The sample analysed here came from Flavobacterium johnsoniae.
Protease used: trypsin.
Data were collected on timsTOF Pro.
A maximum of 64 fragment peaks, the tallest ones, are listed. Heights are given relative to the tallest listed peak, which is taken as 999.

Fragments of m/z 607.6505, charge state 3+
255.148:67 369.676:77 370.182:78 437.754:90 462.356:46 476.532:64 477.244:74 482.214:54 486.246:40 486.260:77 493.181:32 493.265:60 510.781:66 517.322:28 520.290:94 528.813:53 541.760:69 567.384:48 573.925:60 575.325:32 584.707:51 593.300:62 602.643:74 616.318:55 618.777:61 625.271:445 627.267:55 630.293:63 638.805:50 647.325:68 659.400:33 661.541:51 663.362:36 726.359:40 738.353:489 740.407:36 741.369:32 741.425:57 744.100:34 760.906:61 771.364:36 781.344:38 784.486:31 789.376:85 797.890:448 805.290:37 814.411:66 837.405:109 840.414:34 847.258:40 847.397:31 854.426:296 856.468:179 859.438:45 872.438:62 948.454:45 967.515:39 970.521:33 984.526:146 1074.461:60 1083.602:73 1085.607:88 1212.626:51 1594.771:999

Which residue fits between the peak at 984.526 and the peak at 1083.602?
The spacing comes out at 99.076. That corresponds to valine (V), residue mass 99.068.

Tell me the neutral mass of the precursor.
In daltons, 1819.930, from (m/z − 1.00728) × 3.

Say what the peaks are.
y5 625.271, y6 +I 738.353, y6++ 369.676, y13 1594.771, y13++ 797.890, y14++ +L 854.426, b7 856.468, b8 +Q 984.526, b9 +V 1083.602, b11++ +IE 663.362, y8-NH3 948.454, y13-NH3++ 789.376, b8-NH3 967.515

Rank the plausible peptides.
ILNRPFDQVIEMMSK
Probability correct: 99%
Other possibilities: none in contention

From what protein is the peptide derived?
GspD-like type II secretion system secretin protein (Fjoh_0618, A5FMB4), residues 179 to 193.

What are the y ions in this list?
y5, y6, y13 and y14.

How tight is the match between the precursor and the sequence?
The calculated m/z is 607.6514, so the error is -1.5 ppm.